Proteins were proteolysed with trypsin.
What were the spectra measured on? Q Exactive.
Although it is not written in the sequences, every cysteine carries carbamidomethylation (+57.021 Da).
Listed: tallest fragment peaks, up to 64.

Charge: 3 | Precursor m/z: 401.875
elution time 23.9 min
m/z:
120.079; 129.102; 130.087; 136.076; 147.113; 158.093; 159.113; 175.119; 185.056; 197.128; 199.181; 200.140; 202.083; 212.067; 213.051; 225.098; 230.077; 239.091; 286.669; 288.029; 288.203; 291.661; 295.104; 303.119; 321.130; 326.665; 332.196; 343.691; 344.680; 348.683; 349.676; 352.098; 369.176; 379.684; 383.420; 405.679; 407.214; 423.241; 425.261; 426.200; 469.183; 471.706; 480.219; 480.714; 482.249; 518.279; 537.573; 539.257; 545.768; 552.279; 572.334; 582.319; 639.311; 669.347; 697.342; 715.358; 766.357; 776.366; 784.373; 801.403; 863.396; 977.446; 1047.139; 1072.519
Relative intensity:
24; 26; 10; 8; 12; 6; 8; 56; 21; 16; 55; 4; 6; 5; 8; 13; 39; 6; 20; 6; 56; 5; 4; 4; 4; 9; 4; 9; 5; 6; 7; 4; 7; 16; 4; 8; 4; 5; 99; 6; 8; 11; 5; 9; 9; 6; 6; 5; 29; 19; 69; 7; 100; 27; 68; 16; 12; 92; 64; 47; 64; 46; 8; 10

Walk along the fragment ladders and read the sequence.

Since the precursor at m/z 401.875 has charge 3+, its neutral mass is 1202.603 Da.

With water plus a proton (19.018) as the starting point, the y ladder from the C-terminus reads:
y1 175.119: +156.101 = R
y3 423.241: +248.122 = perhaps F + T (order unknown)
y4 552.279: +129.038 = E
y5 639.311: +87.032 = S
y6 776.366: +137.055 = H
y7 863.396: +87.030 = S
y8 977.446: +114.050 = N
Gap between the last y ion and the whole peptide (MH+): 226.16 = a mass that would fit L/I + L/I

Together the steps give [226.16]NSHSE[248.122]R, with each open stretch written as its mass.

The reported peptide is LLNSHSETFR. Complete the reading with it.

Gap 226.16 -> LL (226.168)
Gap 248.122 -> TF (248.116)
The whole peptide comes to 1202.604 Da, against 1202.603 measured.

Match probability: 99%
Fragment assignments: 120.079 [imm F]; 158.093 [y1-NH3]; 175.119 [y1]; 199.181 [a2]; 379.684 [y6-H2O++]; 423.241 [y3]; 480.219 [y8-H2O++]; 480.714 [y8-NH3++]; 545.768 [y9++]; 552.279 [y4]; 639.311 [y5]; 776.366 [y6]; 863.396 [y7]; 977.446 [y8]; 1072.519 [y9-H2O]